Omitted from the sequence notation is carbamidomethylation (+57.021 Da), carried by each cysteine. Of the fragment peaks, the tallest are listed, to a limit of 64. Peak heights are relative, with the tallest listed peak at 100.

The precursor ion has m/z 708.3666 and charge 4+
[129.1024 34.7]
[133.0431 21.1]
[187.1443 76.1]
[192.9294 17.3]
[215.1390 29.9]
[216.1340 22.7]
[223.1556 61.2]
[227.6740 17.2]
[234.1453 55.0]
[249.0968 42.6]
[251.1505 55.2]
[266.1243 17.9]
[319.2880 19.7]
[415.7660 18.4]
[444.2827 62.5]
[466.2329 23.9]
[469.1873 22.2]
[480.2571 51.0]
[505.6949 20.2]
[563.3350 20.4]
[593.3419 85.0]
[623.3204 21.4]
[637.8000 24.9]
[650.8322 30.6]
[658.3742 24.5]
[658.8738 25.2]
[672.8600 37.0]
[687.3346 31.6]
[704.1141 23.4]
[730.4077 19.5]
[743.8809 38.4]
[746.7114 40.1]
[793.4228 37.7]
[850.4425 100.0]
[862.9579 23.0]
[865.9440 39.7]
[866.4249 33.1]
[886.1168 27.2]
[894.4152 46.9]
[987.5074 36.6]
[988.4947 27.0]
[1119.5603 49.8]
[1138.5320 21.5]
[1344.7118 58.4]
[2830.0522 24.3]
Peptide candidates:
1. TLQHLPASVCEHLPFLHGPDHPLSK	0.90
Modified residues: only the fixed ones
Formula: C128H196N36O35S
Calculated mass: 2829.4385 Da
Precursor error: -0.4 ppm
Explained intensity: 67%
Bonds covered: 11 of 24
Protein match: Mediator of RNA polymerase II transcription subunit 14 (LOC113492725, A0A7E5VD27)
Protein positions: 468-492
Observed mass: 2829.437 Da
Ion assignments:
ion	m/z
y1-H2O	129.10
immonium C(cam)	133.04
a2	187.14
b2	215.14
y2-H2O	216.13
HL-CO internal	223.16
y2	234.15
HL internal	251.15
QH internal	266.12
y4	444.28
b4	480.26
y5-H2O	563.34
b5	593.34
y12^2	672.86
b12^2	687.33
parent-NH3^4	704.11
b13^2	743.88
y20^3	746.71
y7	793.42
y8	850.44
b15^2	865.94
y9	987.51
y20^2	1119.56
y12	1344.71

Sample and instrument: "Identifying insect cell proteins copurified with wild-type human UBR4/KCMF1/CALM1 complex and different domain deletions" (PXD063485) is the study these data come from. Sample organism: Trichoplusia ni. Protein digestion was performed with trypsin. Measured on Orbitrap Exploris 480 (HCD).